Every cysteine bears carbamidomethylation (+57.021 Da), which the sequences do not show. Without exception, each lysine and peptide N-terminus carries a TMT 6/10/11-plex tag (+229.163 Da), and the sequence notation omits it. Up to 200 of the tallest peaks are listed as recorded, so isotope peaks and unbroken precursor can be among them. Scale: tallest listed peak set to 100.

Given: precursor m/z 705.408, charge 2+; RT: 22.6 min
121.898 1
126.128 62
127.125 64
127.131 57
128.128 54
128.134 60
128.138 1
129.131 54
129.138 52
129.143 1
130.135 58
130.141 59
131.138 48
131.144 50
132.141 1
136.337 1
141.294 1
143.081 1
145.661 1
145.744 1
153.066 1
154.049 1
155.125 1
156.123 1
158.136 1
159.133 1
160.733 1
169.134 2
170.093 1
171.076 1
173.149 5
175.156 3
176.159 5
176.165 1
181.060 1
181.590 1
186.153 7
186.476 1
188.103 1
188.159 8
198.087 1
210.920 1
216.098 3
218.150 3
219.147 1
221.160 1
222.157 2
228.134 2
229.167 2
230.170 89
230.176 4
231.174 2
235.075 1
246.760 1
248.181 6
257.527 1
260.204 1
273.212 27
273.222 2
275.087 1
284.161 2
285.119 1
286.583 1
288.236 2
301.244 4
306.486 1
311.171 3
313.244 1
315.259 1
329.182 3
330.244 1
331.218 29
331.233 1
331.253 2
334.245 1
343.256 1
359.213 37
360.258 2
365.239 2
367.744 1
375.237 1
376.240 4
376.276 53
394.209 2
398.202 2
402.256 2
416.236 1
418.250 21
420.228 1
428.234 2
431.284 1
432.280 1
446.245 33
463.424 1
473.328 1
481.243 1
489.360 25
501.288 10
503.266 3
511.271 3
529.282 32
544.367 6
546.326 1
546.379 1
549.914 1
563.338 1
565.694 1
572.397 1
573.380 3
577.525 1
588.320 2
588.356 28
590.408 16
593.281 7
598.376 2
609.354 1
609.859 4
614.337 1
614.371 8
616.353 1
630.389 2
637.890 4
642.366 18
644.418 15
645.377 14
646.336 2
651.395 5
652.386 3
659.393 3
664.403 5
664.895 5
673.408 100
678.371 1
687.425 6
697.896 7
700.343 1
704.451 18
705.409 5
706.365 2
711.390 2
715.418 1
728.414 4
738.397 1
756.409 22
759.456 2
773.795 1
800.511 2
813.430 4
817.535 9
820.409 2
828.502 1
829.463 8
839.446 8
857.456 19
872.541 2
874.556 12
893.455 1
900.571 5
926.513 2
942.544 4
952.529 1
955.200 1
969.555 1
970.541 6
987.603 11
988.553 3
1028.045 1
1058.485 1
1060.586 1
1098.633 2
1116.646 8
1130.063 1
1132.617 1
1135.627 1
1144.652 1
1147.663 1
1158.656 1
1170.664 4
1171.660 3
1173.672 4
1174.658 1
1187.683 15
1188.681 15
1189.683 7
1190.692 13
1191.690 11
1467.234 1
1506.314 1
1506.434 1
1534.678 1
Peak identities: [(126.13, "tag reporter"), (127.13, "tag reporter"), (127.13, "tag reporter"), (128.13, "tag reporter"), (128.13, "tag reporter"), (128.14, "tag reporter"), (129.13, "tag reporter"), (129.14, "tag reporter"), (129.14, "tag reporter"), (130.14, "tag reporter"), (130.14, "tag reporter"), (131.14, "tag reporter"), (131.14, "tag reporter"), (132.14, "tag reporter+i"), (230.17, "whole tag"), (231.17, "whole tag+i"), (311.17, "int. INT-18"), (329.18, "int. INT"), (331.22, "a1"), (359.21, "b1"), (376.28, "y1"), (418.25, "a2"), (428.23, "b2-18"), (446.25, "b2"), (489.36, "y2"), (529.28, "b3-64"), (572.40, "y3-18"), (573.38, "y3-17"), (590.41, "y3"), (593.28, "b3"), (642.37, "b4-64"), (673.41, "precursor-64(2+)"), (687.43, "y4-17"), (705.41, "precursor(2+)"), (756.41, "b5-64"), (800.51, "y5-17"), (817.54, "y5"), (820.41, "b5"), (857.46, "b6-64"), (900.57, "y6-64"), (970.54, "b7-64"), (987.60, "y7-64")]
Call: ESM(+15.99)INTIK [very high, 99%]
Elemental formula: C55[13C]8H110N12[15N]2O19S
Calculated monoisotopic mass: 1408.8001 Da
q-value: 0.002
Neutral mass: 1408.801 Da
Order not fixed by the main ion series: I4-N5

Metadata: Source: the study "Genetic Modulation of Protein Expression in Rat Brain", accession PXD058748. The specimen is from Rattus norvegicus. Recorded for this sample: material: whole brain. The protease here was trypsin. Mass spectrometer: Orbitrap Fusion. Fragmentation method: HCD.